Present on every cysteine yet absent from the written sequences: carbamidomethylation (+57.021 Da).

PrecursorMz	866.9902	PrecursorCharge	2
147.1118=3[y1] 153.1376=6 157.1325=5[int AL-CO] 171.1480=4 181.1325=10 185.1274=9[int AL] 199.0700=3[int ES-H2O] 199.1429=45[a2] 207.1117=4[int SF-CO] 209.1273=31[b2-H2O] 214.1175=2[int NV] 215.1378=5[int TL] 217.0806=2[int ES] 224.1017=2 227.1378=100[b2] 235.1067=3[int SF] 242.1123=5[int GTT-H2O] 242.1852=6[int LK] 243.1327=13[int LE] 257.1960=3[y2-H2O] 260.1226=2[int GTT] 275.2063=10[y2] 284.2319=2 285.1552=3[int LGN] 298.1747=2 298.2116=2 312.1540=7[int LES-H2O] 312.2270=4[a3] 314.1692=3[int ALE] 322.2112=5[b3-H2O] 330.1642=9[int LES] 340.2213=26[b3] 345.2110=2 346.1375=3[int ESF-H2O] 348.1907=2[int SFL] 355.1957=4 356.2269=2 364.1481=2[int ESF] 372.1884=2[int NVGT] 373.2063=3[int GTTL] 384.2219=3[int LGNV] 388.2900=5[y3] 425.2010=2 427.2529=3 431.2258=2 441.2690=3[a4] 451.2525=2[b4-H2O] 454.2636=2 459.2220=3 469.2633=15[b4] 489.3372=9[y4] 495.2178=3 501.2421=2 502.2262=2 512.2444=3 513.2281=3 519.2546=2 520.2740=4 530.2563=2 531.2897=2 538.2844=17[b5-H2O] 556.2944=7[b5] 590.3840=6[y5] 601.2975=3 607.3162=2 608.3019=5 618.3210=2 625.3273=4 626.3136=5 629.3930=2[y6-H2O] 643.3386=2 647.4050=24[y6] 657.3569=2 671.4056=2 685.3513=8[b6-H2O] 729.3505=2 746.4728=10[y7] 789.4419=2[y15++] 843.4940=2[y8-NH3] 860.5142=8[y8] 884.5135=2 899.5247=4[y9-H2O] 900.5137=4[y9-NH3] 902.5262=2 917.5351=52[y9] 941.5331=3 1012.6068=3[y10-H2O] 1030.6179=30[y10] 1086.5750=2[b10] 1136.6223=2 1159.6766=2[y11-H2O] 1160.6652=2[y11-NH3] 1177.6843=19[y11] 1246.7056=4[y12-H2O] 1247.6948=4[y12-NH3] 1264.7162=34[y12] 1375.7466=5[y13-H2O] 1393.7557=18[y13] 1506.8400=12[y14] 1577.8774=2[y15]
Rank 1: [Acetyl]-LALESFLGNVGTTLKK (strong, 90%)
Precursor mass error: -6.5 ppm
Share of listed intensity explained: 85%
Bond coverage: 15 of 15
Observed mass: 1731.966 Da

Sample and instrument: The specimen is from Flavobacterium johnsoniae UW101. Recorded for this sample: strain: UW101; material: soluble fraction; extract: SDS-PAGE gel bands, trypsin digest. Protein cleavage by trypsin. The instrument in this experiment was Orbitrap Fusion Lumos.